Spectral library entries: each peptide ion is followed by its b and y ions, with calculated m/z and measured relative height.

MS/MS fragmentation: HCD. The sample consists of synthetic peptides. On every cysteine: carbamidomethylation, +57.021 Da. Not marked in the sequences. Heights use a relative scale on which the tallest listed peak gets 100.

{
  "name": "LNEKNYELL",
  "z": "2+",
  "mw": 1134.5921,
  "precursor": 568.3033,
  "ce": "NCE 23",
  "peaks": {"891.421": [100, "b7"], "1004.505": [43, "b8"], "245.186": [38, "y2"], "446.214": [35, "b7(2+)"], "502.756": [32, "b8(2+)"], "132.102": [25, "y1"], "908.472": [14, "y7"], "228.134": [13, "b2"], "1022.515": [9, "y8"], "762.378": [8, "b6"], "779.430": [5, "y6"], "357.177": [4, "b3"], "599.315": [3, "b5"], "243.140": [2, "b4(2+)"], "374.229": [2, "y3"], "511.761": [2, "y8(2+)"], "537.292": [1, "y4"]}
}

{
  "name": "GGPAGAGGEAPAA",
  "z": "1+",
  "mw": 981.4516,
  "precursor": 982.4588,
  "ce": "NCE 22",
  "peaks": {"725.321": [100, "b10"], "654.284": [38, "b9"], "893.411": [20, "b12"], "258.145": [8, "y3"], "572.267": [8, "y7"], "411.199": [7, "b6"], "329.182": [4, "y4"], "468.220": [4, "b7"], "525.242": [4, "b8"], "822.374": [4, "b11"], "643.305": [3, "y8"], "868.416": [2, "y11"], "340.162": [1, "b5"]}
}

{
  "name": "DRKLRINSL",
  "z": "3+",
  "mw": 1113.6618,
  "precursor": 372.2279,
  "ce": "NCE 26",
  "peaks": {"492.291": [100, "b8(2+)"], "448.775": [75, "b7(2+)"], "132.102": [25, "y1"], "219.134": [10, "y2"], "335.211": [7, "b5(2+)"], "391.753": [7, "b6(2+)"], "272.135": [2, "b2"]}
}

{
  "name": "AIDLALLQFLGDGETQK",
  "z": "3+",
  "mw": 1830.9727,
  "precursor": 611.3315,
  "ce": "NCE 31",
  "peaks": {"734.332": [100, "y7"], "300.155": [40, "b3"], "994.484": [28, "y9"], "847.416": [25, "y8"], "185.128": [22, "b2"], "597.361": [22, "b6"], "413.239": [19, "b4"], "484.277": [19, "b5"], "562.283": [18, "y5"], "677.310": [15, "y6"], "710.445": [10, "b7"], "376.219": [9, "y3"], "147.113": [8, "y1"], "275.171": [7, "y2"], "1122.543": [6, "y10"], "424.211": [4, "y8(2+)"], "985.572": [3, "b9"], "1235.627": [3, "y11"]}
}

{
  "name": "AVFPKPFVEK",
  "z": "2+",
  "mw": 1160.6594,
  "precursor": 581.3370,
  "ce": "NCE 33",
  "peaks": {"619.345": [100, "y5"], "844.493": [95, "y7"], "496.284": [62, "y8(2+)"], "171.113": [44, "b2"], "422.750": [39, "y7(2+)"], "991.561": [31, "y8"], "747.440": [20, "y6"], "147.113": [18, "y1"], "276.155": [10, "y2"], "374.224": [7, "y6(2+)"], "375.224": [7, "y3"], "318.181": [6, "b3"], "522.292": [3, "y4"], "787.450": [3, "b7"], "886.519": [3, "b8"], "1015.561": [3, "b9"], "545.818": [2, "y9(2+)"], "415.234": [1, "b4"]}
}

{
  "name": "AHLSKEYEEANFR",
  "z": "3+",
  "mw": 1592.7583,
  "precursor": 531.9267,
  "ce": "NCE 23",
  "peaks": {"693.338": [100, "y11(2+)"], "209.103": [44, "b2"], "636.796": [31, "y10(2+)"], "636.310": [15, "y5"], "322.187": [13, "y2"], "507.267": [10, "y4"], "765.353": [9, "y6"], "479.735": [8, "b8(2+)"], "544.256": [6, "b9(2+)"], "593.280": [5, "y9(2+)"], "928.416": [5, "y7"], "415.214": [4, "b7(2+)"], "436.230": [4, "y3"], "579.775": [3, "b10(2+)"], "464.712": [2, "y7(2+)"], "666.357": [2, "b6"], "1057.458": [2, "y8"], "761.868": [1, "y12(2+)"]}
}

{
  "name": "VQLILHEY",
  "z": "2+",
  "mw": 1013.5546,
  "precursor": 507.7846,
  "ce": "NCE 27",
  "peaks": {"787.435": [100, "y6"], "228.134": [66, "b2"], "448.183": [27, "y3"], "674.351": [24, "y5"], "561.267": [23, "y4"], "341.218": [13, "b3"], "915.493": [8, "y7"], "458.250": [5, "y7(2+)"], "182.081": [3, "y1"], "417.248": [2, "b7(2+)"], "454.302": [2, "b4"], "337.679": [1, "y5(2+)"], "567.386": [1, "b5"], "704.445": [1, "b6"]}
}

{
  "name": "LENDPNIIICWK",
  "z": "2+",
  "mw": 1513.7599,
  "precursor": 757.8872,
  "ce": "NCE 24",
  "peaks": {"1043.571": [100, "y8"], "243.134": [51, "b2"], "472.204": [45, "b4"], "1272.641": [43, "y10"], "493.223": [41, "y3"], "719.391": [40, "y5"], "606.307": [38, "y4"], "522.289": [36, "y8(2+)"], "1158.598": [23, "y9"], "147.113": [16, "y1"], "796.384": [16, "b7"], "357.177": [13, "b3"], "636.824": [12, "y10(2+)"], "333.192": [11, "y2"], "909.468": [10, "b8"], "701.345": [8, "y11(2+)"], "1022.552": [6, "b9"], "683.299": [5, "b6"], "946.518": [5, "y7"], "579.802": [4, "y9(2+)"], "832.475": [4, "y6"], "1182.582": [4, "b10"], "1401.683": [3, "y11"], "569.257": [2, "b5"]}
}

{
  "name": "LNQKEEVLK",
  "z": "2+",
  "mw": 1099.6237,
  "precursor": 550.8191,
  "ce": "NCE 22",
  "peaks": {"494.277": [100, "y8(2+)"], "954.525": [57, "b8"], "873.504": [47, "y7"], "147.113": [46, "y1"], "617.350": [41, "y5"], "745.445": [41, "y6"], "228.134": [37, "b2"], "437.256": [33, "y7(2+)"], "841.441": [29, "b7"], "260.197": [27, "y2"], "356.193": [24, "b3"], "742.373": [18, "b6"], "359.265": [14, "y3"], "488.308": [14, "y4"], "613.330": [12, "b5"], "477.766": [7, "b8(2+)"], "421.224": [5, "b7(2+)"], "484.288": [5, "b4"]}
}

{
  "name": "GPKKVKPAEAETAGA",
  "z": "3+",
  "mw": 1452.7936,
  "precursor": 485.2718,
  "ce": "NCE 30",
  "peaks": {"147.076": [100, "y2"], "654.370": [73, "b13(2+)"], "618.851": [72, "b12(2+)"], "682.880": [44, "b14(2+)"], "568.327": [31, "b11(2+)"], "503.806": [16, "b10(2+)"], "510.340": [12, "b5"], "283.176": [10, "b3"], "155.081": [8, "b2"], "218.114": [6, "y3"], "411.271": [5, "b4"], "468.287": [5, "b9(2+)"]}
}